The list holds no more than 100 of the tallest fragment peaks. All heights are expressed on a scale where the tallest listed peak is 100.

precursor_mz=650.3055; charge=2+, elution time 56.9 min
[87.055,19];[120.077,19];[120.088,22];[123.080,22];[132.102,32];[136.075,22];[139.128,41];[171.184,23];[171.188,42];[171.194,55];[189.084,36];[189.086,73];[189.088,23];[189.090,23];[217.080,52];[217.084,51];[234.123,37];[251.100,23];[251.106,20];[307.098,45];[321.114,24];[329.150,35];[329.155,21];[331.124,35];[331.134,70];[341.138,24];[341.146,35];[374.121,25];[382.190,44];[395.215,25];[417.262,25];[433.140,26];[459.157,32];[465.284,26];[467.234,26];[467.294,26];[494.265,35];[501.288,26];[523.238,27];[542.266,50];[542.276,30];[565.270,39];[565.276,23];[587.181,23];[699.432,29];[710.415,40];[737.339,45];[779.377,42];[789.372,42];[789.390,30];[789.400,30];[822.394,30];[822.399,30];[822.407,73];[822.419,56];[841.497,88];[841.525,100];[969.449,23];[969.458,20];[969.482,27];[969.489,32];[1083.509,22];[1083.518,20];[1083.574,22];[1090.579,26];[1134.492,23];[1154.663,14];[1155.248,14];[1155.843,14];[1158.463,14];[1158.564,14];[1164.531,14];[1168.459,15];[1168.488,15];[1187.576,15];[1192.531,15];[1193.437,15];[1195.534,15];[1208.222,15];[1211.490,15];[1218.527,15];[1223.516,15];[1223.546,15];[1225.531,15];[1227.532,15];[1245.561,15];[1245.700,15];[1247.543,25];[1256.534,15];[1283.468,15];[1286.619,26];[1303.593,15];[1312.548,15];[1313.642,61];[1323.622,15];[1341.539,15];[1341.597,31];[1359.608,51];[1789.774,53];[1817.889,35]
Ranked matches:
  SENFGSIHVYF (prob. 0.90)
Molecular formula: C61H82N14O18
Precursor error: +2.5 ppm
Cleavages seen: 5 of 10
From protein: Dihydroxyacetone phosphate acyltransferase (GNPAT, O15228)
Position in protein: 318-328
Residues whose order the peaks leave open: S1-E2, G5-I7, H8-V9, Y10-F11
Fragment ions: {"immonium N": 87.055, "immonium Y": 136.075, "a2": 189.086, "b2": 217.080, "y2": 329.150, "b3": 331.124, "y9^2+": 542.266, "y4": 565.276, "y7": 822.419, "y8": 969.482, "y9": 1083.518, "y10-NH3": 1195.534}

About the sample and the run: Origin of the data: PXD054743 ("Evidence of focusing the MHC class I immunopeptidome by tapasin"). Sample from Homo sapiens. Conditions of this sample: strain: LCL 721.220; material: B-lymphoblast cell line; genotype: HLA-B*44:05 with tapasin; extract: MHC class I immunoaffinity purified peptides, acid eluted; fraction: 1. There was no protease digestion in this experiment. Recorded on TripleTOF 5600.